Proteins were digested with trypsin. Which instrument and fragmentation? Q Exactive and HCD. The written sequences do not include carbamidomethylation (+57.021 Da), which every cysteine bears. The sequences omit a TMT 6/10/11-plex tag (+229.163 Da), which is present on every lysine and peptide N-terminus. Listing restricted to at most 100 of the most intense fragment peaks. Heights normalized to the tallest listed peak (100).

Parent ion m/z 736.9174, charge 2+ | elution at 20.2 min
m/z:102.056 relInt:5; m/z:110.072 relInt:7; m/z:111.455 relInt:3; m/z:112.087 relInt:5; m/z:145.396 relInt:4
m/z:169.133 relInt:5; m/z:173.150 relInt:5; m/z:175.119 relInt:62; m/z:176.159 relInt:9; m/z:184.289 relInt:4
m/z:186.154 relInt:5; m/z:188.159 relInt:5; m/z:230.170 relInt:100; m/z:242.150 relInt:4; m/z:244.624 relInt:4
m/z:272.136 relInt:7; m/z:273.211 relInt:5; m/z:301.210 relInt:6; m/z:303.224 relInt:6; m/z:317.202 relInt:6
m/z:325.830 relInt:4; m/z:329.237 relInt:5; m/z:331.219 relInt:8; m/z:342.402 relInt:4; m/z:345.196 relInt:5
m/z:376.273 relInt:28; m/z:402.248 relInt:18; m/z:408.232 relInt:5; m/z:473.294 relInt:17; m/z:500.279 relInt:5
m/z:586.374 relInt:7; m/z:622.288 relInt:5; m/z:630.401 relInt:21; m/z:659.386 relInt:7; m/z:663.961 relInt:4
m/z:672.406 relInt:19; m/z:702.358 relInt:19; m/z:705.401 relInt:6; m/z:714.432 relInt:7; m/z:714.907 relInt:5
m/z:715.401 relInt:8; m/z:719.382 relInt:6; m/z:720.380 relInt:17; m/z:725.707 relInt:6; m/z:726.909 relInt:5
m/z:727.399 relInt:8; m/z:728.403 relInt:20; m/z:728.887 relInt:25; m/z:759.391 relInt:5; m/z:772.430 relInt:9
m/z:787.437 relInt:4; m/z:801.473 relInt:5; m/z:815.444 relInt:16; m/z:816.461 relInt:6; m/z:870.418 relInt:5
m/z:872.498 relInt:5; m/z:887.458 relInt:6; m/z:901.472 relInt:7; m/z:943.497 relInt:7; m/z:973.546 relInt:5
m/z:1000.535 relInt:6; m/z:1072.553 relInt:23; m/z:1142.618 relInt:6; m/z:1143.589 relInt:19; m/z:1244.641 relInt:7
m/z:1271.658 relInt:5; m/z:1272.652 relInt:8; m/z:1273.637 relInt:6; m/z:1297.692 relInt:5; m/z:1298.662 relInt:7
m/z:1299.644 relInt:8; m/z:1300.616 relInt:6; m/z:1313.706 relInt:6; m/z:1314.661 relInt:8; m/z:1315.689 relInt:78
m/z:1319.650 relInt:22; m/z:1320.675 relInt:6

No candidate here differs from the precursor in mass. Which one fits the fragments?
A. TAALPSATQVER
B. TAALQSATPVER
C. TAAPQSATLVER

B, which is TAALQSATPVER.

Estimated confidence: 99%
Labelled peaks: 102.056 [imm(E)]; 112.087 [imm(R-NH3)]; 175.119 [y1]; 230.170 [cleaved tag]; 303.224 [a1]; 331.219 [b1]; 402.248 [b2]; 473.294 [b3]; 500.279 [y4]; 586.374 [b4]; 714.432 [b5]; 728.403 [precursor-NH3++]; 759.391 [y7]; 801.473 [b6]; 870.418 [y8-NH3]; 872.498 [b7]; 887.458 [y8]; 973.546 [b8]; 1000.535 [y9]; 1142.618 [y11]